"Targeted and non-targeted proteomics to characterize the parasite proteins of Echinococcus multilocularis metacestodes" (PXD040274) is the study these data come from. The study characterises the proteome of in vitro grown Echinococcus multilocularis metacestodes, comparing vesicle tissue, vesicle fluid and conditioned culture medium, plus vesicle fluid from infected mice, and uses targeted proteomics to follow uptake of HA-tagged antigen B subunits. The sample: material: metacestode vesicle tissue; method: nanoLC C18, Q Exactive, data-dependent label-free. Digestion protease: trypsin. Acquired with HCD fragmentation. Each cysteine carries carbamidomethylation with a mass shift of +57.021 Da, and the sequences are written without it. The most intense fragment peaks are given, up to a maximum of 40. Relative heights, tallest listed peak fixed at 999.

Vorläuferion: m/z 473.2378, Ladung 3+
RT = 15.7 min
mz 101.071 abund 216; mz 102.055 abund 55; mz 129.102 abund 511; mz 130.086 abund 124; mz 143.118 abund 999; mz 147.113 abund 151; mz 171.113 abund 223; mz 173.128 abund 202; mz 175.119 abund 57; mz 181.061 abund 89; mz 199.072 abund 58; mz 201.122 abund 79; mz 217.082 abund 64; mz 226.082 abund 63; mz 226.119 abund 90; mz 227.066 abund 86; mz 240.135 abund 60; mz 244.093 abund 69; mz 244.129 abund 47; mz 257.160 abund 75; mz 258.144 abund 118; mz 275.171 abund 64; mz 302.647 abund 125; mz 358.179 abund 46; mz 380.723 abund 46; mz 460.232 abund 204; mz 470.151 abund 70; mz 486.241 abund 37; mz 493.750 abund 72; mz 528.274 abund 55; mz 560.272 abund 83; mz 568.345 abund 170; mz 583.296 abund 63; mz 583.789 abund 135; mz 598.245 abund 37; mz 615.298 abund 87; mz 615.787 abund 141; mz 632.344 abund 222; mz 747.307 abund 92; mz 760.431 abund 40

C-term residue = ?
K (lysine).

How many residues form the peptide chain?
12 residues in total.

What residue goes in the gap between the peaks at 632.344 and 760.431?
Delta = 128.087; match: lysine (K) (residue mass 128.095).

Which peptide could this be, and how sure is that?
AVQDEDKPM(ox)IQK
Assignment confidence: 0.99

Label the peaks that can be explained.
147.113 = y1, 275.171 = y2, 632.344 = y5, 760.431 = y6, 380.723 = y6^2, 560.272 = y9^2, 171.113 = b2, 129.102 = y1-H2O, 130.086 = y1-NH3, 257.160 = y2-H2O, 258.144 = y2-NH3, 568.345 = y5-CH4SO, 493.750 = y8-H2O^2, 528.274 = y9-CH4SO^2, 615.298 = y10-H2O^2, 615.787 = y10-NH3^2, 143.118 = a2, 244.093 = internal QD, 244.129 = internal DK, 358.179 = internal PM(ox)I, 486.241 = internal PM(ox)IQ, 101.071 = imm(Q), 102.055 = imm(E)

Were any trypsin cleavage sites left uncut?
No missed cleavages.

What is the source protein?
Elongation factor 2 (EmuJ_000865300, A0A068Y960), residues 295 to 306.

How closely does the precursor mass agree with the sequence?
A theoretical m/z of 473.2379 puts the error at -0.2 ppm.